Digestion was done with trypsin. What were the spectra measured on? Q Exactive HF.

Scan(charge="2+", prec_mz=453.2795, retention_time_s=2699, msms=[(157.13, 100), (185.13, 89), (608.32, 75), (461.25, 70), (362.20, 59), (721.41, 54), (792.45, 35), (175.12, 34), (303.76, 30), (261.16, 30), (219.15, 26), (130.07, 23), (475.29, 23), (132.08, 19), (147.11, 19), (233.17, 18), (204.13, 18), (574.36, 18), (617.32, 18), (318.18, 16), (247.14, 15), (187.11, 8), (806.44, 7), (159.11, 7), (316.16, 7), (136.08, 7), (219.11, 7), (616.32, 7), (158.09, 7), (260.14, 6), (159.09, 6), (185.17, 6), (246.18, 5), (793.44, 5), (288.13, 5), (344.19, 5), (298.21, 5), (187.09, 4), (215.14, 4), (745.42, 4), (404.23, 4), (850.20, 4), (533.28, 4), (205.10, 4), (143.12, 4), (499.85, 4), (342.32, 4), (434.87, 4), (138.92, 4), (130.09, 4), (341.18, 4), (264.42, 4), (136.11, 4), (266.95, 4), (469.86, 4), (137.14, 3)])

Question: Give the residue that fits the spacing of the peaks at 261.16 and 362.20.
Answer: The residue mass of threonine (T) is 101.05, which matches the gap of 101.04.

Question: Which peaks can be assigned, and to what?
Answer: {"y1": 147.11, "y2": 204.13, "y3": 261.16, "y4": 362.20, "y5": 475.29, "y6": 574.36, "b2": 185.13, "y1-NH3": 130.09, "y2-NH3": 187.11, "y4-H2O": 344.19, "a2": 157.13, "int. IT": 215.14, "int. AF": 219.11, "int. FV-CO": 219.15, "int. FV": 247.14, "int. AFV": 318.18}

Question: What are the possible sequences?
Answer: IAFVITGGK
Estimated confidence: almost certain, 99%

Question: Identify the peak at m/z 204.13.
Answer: m/z 204.13 is y2: the last 2 residues (GK), charge 1+.

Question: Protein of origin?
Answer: Collagen alpha-3(VI) chain (COL6A3, A0A5F5PTP6), residues 1852 to 1860.